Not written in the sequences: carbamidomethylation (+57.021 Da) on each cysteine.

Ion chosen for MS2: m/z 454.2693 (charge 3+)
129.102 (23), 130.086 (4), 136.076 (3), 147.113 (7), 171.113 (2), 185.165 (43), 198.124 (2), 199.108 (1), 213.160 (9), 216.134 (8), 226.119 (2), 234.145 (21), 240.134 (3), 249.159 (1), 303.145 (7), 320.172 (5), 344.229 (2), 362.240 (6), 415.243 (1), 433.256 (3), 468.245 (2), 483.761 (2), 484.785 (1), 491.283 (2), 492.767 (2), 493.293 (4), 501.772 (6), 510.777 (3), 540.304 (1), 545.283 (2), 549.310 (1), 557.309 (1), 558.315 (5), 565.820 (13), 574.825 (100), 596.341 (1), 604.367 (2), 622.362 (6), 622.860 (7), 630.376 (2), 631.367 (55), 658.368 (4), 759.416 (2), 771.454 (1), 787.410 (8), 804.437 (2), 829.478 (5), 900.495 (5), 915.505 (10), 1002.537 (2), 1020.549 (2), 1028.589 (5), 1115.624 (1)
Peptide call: VLYRPQLEKSK
Probability correct: 99%
Theoretical neutral mass: 1359.7874 Da | Mass error: -1.0 ppm | Matched intensity: 81% | Bond coverage: 9 of 10 | Precursor neutral mass: 1359.786 Da
Marked peaks:
129.102 23 y1-18
130.086 4 y1-17
136.076 3 immonium Y
147.113 7 y1
171.113 2 unknown
185.165 43 a2
198.124 2 int. PQ-28
199.108 1 unknown
213.160 9 b2
216.134 8 y2-18
226.119 2 int. PQ
234.145 21 y2
240.134 3 unknown
249.159 1 unknown
303.145 7 unknown
320.172 5 int. YR
344.229 2 y3-18
362.240 6 y3
415.243 1 y7^2+
433.256 3 int. LYR
468.245 2 int. PQLE
483.761 2 unknown
484.785 1 y8-17^2+
491.283 2 y4
492.767 2 unknown
493.293 4 y8^2+
501.772 6 unknown
510.777 3 unknown
540.304 1 unknown
545.283 2 int. YRPQ
549.310 1 unknown
557.309 1 unknown
558.315 5 unknown
565.820 13 y9-18^2+
574.825 100 y9^2+
596.341 1 int. PQLEK
604.367 2 y5
622.362 6 y10-18^2+
622.860 7 y10-18^2+ M+1
630.376 2 unknown
631.367 55 y10^2+
658.368 4 unknown
759.416 2 unknown
771.454 1 unknown
787.410 8 unknown
804.437 2 unknown
829.478 5 y7
900.495 5 unknown
915.505 10 unknown
1002.537 2 unknown
1020.549 2 unknown
1028.589 5 unknown
1115.624 1 unknown

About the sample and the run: Sample details: run type: standard. The spectra were recorded with HCD fragmentation. The peptides are synthetic standards.